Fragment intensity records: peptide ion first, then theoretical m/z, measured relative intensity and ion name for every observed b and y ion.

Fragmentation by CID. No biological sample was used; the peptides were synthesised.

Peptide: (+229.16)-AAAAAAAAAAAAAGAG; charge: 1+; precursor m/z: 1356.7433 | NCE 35
(443.282 6) <b3>
(514.319 11) <b4>
(585.356 19) <b5>
(656.393 27) <b6>
(727.430 41) <b7>
(798.467 55) <b8>
(869.504 73) <b9>
(940.541 88) <b10>
(1011.578 100) <b11>
(1082.616 94) <b12>
(1153.653 79) <b13>
(1210.674 53) <b14>
(1281.711 90) <b15>

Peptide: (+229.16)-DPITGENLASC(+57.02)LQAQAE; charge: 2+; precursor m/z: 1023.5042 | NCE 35
(345.197 22) <b1>
(347.156 3) <y3>
(418.193 9) <y4>
(442.250 6) <b2>
(546.252 16) <y5>
(555.334 41) <b3>
(656.382 16) <b4>
(659.336 3) <y6>
(713.403 6) <b5>
(819.367 22) <y7>
(842.446 34) <b6>
(906.399 84) <y8>
(956.489 22) <b7>
(977.436 34) <y9>
(1069.573 56) <b8>
(1090.520 12) <y10>
(1140.610 100) <b9>
(1204.563 16) <y11>
(1227.642 28) <b10>
(1333.605 3) <y12>
(1387.672 16) <b11>
(1390.627 9) <y13>
(1491.674 16) <y14>
(1500.757 19) <b12>
(1628.815 22) <b13>
(1699.852 19) <b14>
(1701.811 19) <y16>

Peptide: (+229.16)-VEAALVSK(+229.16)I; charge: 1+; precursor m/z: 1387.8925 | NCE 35
(458.281 11) <b2>
(489.360 6) <y2>
(529.318 14) <b3>
(576.392 23) <y3>
(600.355 36) <b4>
(675.460 10) <y4>
(713.440 45) <b5>
(788.544 13) <y5>
(812.508 59) <b6>
(859.581 8) <y6>
(899.540 12) <b7>
(930.619 24) <y7>
(1059.661 20) <y8>
(1256.798 100) <b8>

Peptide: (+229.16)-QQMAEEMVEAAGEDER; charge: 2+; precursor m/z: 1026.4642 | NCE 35
(304.162 39) <y2>
(358.229 30) <b1>
(419.188 13) <y3>
(486.287 33) <b2>
(553.743 8) <y10 2+>
(605.253 48) <y5>
(617.328 33) <b3>
(618.264 13) <y11 2+>
(676.290 25) <y6>
(682.785 3) <y12 2+>
(688.365 39) <b4>
(718.304 2) <y13 2+>
(747.327 69) <y7>
(783.824 5) <y14 2+>
(817.408 67) <b5>
(847.853 44) <y15 2+>
(876.369 48) <y8>
(946.450 100) <b6>
(975.438 39) <y9>
(1077.491 69) <b7>
(1106.478 66) <y10>
(1176.559 71) <b8>
(1235.521 34) <y11>
(1305.602 84) <b9>
(1364.563 38) <y12>
(1376.639 48) <b10>
(1435.601 46) <y13>
(1447.676 31) <b11>
(1504.697 10) <b12>
(1566.641 34) <y14>
(1633.740 16) <b13>
(1694.700 26) <y15>
(1748.767 95) <b14>
(1877.809 25) <b15>

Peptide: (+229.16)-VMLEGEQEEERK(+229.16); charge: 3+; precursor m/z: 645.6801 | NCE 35
(266.692 10) <y2 2+>
(329.239 18) <b1>
(331.213 31) <y3 2+>
(376.276 35) <y1>
(395.735 27) <y4 2+>
(460.279 20) <b2>
(524.285 35) <y6 2+>
(532.377 10) <y2>
(573.363 41) <b3>
(588.807 20) <y7 2+>
(617.317 100) <y8 2+>
(661.419 6) <y3>
(681.839 18) <y9 2+>
(702.406 53) <b4>
(738.381 18) <y10 2+>
(759.427 12) <b5>
(780.382 18) <b11 2+>
(790.462 8) <y4>
(803.901 73) <y11 2+>
(888.470 92) <b6>
(919.505 4) <y5>
(1016.528 6) <b7>
(1145.571 8) <b8>
(1274.614 10) <b9>
(1403.656 4) <b10>

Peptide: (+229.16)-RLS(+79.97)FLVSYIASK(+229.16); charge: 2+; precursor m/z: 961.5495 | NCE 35
(376.276 17) <y1>
(386.271 8) <b1>
(463.308 13) <y2>
(499.355 7) <b2>
(534.345 14) <y3>
(556.807 2) <b7 2+>
(628.876 3) <y9 2+>
(638.339 1) <b8 2+>
(647.429 8) <y4>
(666.354 2) <b3>
(694.881 2) <b9 2+>
(712.375 3) <y10 2+>
(730.399 3) <b10 2+>
(768.917 3) <y11 2+>
(773.915 100) <b11 2+>
(810.492 17) <y5>
(813.422 5) <b4>
(897.524 98) <y6>
(926.506 20) <b5>
(996.593 22) <y7>
(1025.575 23) <b6>
(1109.677 17) <y8>
(1112.607 2) <b7>
(1256.745 26) <y9>
(1275.670 2) <b8>
(1388.754 8) <b9>
(1423.744 7) <y10>
(1459.791 5) <b10>
(1536.828 3) <y11>
(1546.823 3) <b11>

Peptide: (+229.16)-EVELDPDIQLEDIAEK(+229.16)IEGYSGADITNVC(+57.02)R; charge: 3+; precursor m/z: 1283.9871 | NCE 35
(359.213 1) <b1>
(434.218 1) <y3>
(458.281 6) <b2>
(587.324 12) <b3>
(649.309 2) <y5>
(700.408 9) <b4>
(762.393 23) <y6>
(815.435 89) <b5>
(877.420 3) <y7>
(912.488 2) <b6>
(948.457 3) <y8>
(956.493 11) <y15 2+>
(1005.478 7) <y9>
(1021.015 2) <y16 2+>
(1027.515 19) <b7>
(1056.533 3) <y17 2+>
(1092.510 9) <y10>
(1113.075 32) <y18 2+>
(1140.599 5) <b8>
(1148.620 11) <b16 2+>
(1170.589 8) <y19 2+>
(1205.162 9) <b17 2+>
(1235.110 2) <y20 2+>
(1255.574 7) <y11>
(1268.657 2) <b9>
(1269.683 14) <b18 2+>
(1298.194 2) <b19 2+>
(1312.595 19) <y12>
(1355.681 2) <y22 2+>
(1379.726 5) <b20 2+>
(1381.741 2) <b10>
(1412.223 37) <y23 2+>
(1441.638 6) <y13>
(1451.752 1) <b22 2+>
(1469.737 3) <y24 2+>
(1487.271 3) <b23 2+>
(1510.784 12) <b11>
(1518.263 100) <y25 2+>
(1544.784 18) <b24 2+>
(1554.722 6) <y14>
(1601.326 3) <b25 2+>
(1625.811 9) <b12>
(1632.319 3) <y27 2+>
(1651.850 2) <b26 2+>
(1696.840 4) <y28 2+>
(1708.872 1) <b27 2+>
(1738.895 3) <b13>
(1746.374 5) <y29 2+>
(1758.406 2) <b28 2+>
(1838.421 2) <b29 2+>
(1911.980 1) <y15>
(1938.974 3) <b15>

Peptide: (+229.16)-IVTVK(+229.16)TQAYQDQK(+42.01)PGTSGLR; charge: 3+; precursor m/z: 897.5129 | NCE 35
(343.254 3) <b1>
(344.193 2) <y7 2+>
(432.257 1) <y4>
(442.323 5) <b2>
(500.352 4) <b5 2+>
(533.304 2) <y5>
(543.370 5) <b3>
(550.788 5) <y10 2+>
(590.326 2) <y6>
(614.818 22) <y11 2+>
(642.439 2) <b4>
(650.424 23) <b8 2+>
(687.378 53) <y7>
(696.349 2) <y12 2+>
(731.868 21) <y13 2+>
(795.897 11) <y14 2+>
(846.421 1) <y15 2+>
(853.498 100) <b11 2+>
(857.484 8) <y8>
(917.527 14) <b12 2+>
(985.543 29) <y9>
(999.697 4) <b5>
(1002.580 42) <b13 2+>
(1025.050 4) <y16 2+>
(1074.584 4) <y17 2+>
(1079.617 3) <b15 2+>
(1100.744 14) <b6>
(1125.108 8) <y18 2+>
(1174.642 28) <y19 2+>
(1202.168 2) <b18 2+>
(1228.803 10) <b7>
(1258.710 6) <b19 2+>
(1299.840 3) <b8>
(1391.691 10) <y12>
(1462.729 5) <y13>
(1590.962 3) <b10>
(1691.835 2) <y15>